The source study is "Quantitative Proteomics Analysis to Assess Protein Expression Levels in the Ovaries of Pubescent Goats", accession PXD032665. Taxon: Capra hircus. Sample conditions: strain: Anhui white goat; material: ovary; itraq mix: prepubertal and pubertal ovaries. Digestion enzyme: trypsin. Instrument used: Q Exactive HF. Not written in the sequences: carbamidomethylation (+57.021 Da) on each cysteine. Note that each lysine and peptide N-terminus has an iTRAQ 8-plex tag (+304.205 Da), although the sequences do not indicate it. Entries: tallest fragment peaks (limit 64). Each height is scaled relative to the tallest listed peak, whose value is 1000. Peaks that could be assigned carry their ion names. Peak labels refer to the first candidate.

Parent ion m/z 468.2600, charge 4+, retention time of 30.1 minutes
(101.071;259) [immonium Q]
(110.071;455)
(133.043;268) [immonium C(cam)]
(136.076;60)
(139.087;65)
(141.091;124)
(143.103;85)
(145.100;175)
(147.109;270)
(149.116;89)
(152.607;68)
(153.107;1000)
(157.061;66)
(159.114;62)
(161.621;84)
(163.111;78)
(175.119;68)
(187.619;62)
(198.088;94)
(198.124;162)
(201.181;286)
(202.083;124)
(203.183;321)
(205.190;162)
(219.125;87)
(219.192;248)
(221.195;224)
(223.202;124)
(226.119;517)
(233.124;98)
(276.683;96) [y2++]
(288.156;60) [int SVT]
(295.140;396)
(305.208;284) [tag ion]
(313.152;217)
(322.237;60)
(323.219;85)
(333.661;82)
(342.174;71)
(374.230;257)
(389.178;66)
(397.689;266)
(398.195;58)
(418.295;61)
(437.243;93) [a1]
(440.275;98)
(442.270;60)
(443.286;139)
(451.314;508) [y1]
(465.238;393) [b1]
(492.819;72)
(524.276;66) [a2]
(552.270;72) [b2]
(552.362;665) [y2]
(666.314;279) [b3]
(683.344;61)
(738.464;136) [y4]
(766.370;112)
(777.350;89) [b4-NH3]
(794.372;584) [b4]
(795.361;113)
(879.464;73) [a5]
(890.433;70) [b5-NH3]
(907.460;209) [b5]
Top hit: CSNQLPQSVTK (almost certain, 99%)
Modifications: only the fixed ones
Error: -7.0 ppm
Intensity explained: 36%
Measured neutral mass: 1869.011 Da
Residues whose order the peaks leave open: P6-Q7, S8-V9